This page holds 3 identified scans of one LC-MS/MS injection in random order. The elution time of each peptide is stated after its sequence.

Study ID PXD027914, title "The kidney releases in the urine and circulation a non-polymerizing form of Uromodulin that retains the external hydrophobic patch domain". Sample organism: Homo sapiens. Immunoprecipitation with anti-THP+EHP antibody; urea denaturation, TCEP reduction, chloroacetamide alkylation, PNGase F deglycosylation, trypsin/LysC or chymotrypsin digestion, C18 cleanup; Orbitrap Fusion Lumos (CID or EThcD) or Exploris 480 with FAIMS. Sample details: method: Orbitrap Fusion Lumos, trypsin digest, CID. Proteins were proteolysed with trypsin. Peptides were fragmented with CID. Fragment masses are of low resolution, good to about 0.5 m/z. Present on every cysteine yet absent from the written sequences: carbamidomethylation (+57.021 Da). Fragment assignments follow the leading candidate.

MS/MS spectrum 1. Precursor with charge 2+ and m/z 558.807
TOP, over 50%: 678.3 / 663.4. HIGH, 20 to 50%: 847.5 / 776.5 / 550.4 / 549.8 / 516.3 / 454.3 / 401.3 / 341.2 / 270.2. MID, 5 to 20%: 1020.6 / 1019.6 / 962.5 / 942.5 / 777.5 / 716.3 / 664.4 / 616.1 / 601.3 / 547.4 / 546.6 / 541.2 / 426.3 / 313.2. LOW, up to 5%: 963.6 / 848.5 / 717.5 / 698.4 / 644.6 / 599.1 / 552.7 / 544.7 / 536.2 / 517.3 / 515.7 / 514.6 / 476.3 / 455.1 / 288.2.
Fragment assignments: {"288.2": "y2 +LR", "401.3": "y3 +L", "516.3": "y4 +D", "663.4": "y5 +F", "776.5": "y6 +L", "847.5": "y7 +A", "962.5": "y8 +D", "1019.6": "y9 +G", "270.2": "b3 +PGD", "341.2": "b4 +A", "454.3": "b5 +L", "601.3": "b6 +F", "716.3": "b7 +D", "942.5": "b9 +LL", "698.4": "b7-H2O", "313.2": "a4", "426.3": "a5", "549.8": "p-H2O²⁺", "455.1": "b5 iso1", "517.3": "y4 iso1", "664.4": "y5 iso1", "717.5": "b7 iso1", "777.5": "y6 iso1", "848.5": "y7 iso1", "963.6": "y8 iso1", "1020.6": "y9 iso1"}
Shortlist:
#1 PGDALFDLLR: 99%
Elution time: 121.8 minutes

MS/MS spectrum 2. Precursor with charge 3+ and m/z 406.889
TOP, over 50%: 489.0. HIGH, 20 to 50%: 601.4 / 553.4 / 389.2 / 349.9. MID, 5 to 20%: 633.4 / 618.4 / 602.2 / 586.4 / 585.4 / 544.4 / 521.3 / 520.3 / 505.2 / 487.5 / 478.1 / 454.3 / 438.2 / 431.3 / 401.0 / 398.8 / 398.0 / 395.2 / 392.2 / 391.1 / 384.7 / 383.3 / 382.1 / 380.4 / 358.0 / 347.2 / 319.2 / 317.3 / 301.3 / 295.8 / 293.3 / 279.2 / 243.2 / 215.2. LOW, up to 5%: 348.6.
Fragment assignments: {"454.3": "y4", "601.4": "y5 +F", "301.3": "y5²⁺", "431.3": "y7²⁺ +FI", "489.0": "y8²⁺ +D", "553.4": "y9²⁺ +E", "243.2": "b2 +LE", "505.2": "b4 +DF", "618.4": "b5 +I", "544.4": "y9-H2O²⁺", "215.2": "a2", "602.2": "y5 iso1"}
Shortlist:
#1 LEDFIFAHVK: 99%
Elution time: 77.5 minutes

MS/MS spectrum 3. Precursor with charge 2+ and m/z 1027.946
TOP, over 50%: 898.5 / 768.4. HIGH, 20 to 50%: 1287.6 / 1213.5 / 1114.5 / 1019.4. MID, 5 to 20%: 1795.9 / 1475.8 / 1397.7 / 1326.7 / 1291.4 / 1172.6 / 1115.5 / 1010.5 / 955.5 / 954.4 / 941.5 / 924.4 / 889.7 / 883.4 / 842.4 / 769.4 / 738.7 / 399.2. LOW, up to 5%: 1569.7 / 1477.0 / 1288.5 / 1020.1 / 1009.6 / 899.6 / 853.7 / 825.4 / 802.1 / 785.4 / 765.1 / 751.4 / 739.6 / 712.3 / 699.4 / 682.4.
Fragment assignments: {"768.4": "y6", "883.4": "y7 +D", "954.4": "y8 +A", "1114.5": "y9 +C", "1213.5": "y10 +V", "1326.7": "y11 +L", "1397.7": "y12 +A", "699.4": "y12²⁺", "1569.7": "y14 +GD", "785.4": "y14²⁺", "1795.9": "y16 +PE", "898.5": "y16²⁺", "842.4": "b8", "941.5": "b9 +V", "1172.6": "b11 +CA", "1287.6": "b12 +D", "751.4": "y6-NH3", "712.3": "b7-NH3", "825.4": "b8-NH3", "924.4": "b9-NH3", "769.4": "y6 iso1", "955.5": "y8 iso1", "1115.5": "y9 iso1", "1288.5": "b12 iso1"}
Shortlist:
#1 CVPEGDALVCADPCQAHR: 99%
Elution time: 47.1 minutes